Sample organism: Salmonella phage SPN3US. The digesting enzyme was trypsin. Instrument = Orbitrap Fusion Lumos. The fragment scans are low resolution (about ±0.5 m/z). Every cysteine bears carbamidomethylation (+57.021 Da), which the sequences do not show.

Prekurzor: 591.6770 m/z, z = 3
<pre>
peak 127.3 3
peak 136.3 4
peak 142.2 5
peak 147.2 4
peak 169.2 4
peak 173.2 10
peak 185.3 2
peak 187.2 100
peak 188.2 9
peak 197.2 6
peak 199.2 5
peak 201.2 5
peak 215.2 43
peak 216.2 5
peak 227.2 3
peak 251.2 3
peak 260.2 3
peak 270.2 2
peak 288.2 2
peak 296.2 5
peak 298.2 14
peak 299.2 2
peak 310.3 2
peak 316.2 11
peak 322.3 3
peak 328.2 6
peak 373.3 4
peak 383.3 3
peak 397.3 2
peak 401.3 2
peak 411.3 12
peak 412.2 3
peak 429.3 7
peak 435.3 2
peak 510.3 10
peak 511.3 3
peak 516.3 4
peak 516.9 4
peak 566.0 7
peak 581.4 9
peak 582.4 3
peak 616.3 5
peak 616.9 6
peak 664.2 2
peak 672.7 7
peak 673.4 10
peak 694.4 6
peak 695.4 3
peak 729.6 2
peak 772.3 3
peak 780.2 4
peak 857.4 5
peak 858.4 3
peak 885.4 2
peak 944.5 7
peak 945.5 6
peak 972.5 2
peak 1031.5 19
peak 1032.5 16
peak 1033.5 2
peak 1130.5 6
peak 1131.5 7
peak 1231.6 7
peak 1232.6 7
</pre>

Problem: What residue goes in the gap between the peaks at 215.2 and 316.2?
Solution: The step is 101.0; threonine (T) has residue mass 101.0 and matches it.

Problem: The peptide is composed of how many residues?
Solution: Its length is 16 residues.

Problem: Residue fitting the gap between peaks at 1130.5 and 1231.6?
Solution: Subtraction gives 101.1, which matches the residue mass of threonine (T) (101.0).

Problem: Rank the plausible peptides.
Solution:
- DVTIITVSSYIAHLLK 99%

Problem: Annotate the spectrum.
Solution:
147.2	y1
260.2	y2
373.3	y3
510.3	y4
581.4	y5
694.4	y6
857.4	y7
944.5	y8
1031.5	y9
516.3	y9²⁺
1130.5	y10
566.0	y10²⁺
1231.6	y11
616.3	y11²⁺
729.6	y13²⁺
215.2	b2
316.2	b3
298.2	b3-H2O
288.2	a3
187.2	a2 or y3²⁺
411.3	b4-H2O or y11³⁺
511.3	y4 M+1
582.4	y5 M+1
695.4	y6 M+1
858.4	y7 M+1
1032.5	y9 M+1

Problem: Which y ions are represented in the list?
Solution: y1, y2, y3, y4, y5, y6, y7, y8, y9, y10, y11 and y13.

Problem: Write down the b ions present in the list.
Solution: b2 and b3.